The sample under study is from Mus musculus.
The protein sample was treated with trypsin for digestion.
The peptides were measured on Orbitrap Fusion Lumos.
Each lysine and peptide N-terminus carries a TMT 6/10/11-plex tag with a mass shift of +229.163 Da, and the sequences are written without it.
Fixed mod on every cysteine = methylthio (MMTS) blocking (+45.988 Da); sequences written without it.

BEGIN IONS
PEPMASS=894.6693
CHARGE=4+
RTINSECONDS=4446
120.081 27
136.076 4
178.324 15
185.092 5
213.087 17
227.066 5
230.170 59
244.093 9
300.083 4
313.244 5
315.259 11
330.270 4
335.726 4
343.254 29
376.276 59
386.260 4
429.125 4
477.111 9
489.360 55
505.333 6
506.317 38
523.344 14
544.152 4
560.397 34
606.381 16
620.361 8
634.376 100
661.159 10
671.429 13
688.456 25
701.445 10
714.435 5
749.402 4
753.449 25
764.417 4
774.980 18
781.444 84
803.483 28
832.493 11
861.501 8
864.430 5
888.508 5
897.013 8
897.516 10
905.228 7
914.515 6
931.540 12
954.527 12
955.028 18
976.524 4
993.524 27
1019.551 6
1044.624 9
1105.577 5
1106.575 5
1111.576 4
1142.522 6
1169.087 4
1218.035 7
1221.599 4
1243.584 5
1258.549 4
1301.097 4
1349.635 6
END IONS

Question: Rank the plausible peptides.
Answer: IYQFPDCDS[Phospho]DEDEDFKLQDQALK - confident, 99%

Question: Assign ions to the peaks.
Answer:
* 634.376 = b3
* 781.444 = b4
* 230.170 = cleaved tag
* 376.276 = y1
* 489.360 = y2
* 506.317 = b2
* 560.397 = y3
* 343.254 = b1
* 803.483 = y5
* 120.081 = F immonium
* 993.524 = b6
* 688.456 = y4
* 753.449 = a4
* 955.028 = y12²⁺ isotope
* 774.980 = y9²⁺
* 213.087 = internal PD
* 606.381 = a3
* 671.429 = y4-NH3
* 931.540 = y6
* 954.527 = y12²⁺
* 832.493 = y10²⁺
* 315.259 = a1
* 701.445 = y8²⁺
* 897.516 = y11²⁺ isotope
* 477.111 = internal PDCD
* 244.093 = internal QD
* 1044.624 = y7
* 897.013 = y11²⁺
* 620.361 = internal DFK
* 1142.522 = b7
* 505.333 = internal FK
* 914.515 = y6-NH3
* 714.435 = internal KLQD
* 888.508 = y11-NH3²⁺
* 185.092 = internal PD-CO
* 749.402 = internal EDFK
* 136.076 = Y immonium
* 764.417 = b4-NH3